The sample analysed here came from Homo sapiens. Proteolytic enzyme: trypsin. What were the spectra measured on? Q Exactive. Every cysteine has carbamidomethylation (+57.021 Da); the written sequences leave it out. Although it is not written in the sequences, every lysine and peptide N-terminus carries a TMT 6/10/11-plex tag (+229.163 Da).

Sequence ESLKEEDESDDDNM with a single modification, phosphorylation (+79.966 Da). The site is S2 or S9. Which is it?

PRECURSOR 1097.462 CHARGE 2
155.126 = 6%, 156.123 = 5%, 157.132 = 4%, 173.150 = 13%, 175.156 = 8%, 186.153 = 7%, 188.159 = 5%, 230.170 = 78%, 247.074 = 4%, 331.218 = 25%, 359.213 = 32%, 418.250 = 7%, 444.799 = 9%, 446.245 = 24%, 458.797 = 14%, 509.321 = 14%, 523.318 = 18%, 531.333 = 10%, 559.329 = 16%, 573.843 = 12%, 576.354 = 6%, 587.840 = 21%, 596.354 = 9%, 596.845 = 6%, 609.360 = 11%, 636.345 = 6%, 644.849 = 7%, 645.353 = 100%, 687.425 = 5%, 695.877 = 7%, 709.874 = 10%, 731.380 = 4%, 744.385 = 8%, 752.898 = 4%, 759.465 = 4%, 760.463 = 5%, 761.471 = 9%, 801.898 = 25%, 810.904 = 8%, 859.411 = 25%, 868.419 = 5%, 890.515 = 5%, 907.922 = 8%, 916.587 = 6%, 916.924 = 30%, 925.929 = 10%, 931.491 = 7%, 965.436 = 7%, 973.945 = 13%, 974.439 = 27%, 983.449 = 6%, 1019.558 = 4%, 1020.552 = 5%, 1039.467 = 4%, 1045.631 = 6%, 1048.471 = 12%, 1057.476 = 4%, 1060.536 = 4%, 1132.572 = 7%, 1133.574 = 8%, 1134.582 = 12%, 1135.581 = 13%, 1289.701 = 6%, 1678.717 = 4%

The modification resides on S9; written in full, ESLKEEDES[Phospho]DDDNM. The signal assigned to b(2) at 446.245, b(3) at 559.329 and b(7)^2 at 645.353 is compatible with S9 and not with S2.

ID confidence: secure, 99%
Ion assignments:
230.170	intact tag
247.074	y(2)-17
331.218	a(1)
359.213	b(1)
418.250	a(2)
446.245	b(2)
531.333	a(3)
559.329	b(3)
636.345	b(7)-18^2
645.353	b(7)^2
687.425	int(SLKE)
709.874	b(8)^2
731.380	int(KEED)
744.385	b(9)-98^2
801.898	b(10)-98^2
859.411	b(11)-98^2
916.587	b(4)
916.924	b(12)-98^2
973.945	b(13)-98^2
974.439	b(13)-98^2 13C
1045.631	b(5)
1048.471	p-98^2
1289.701	b(7)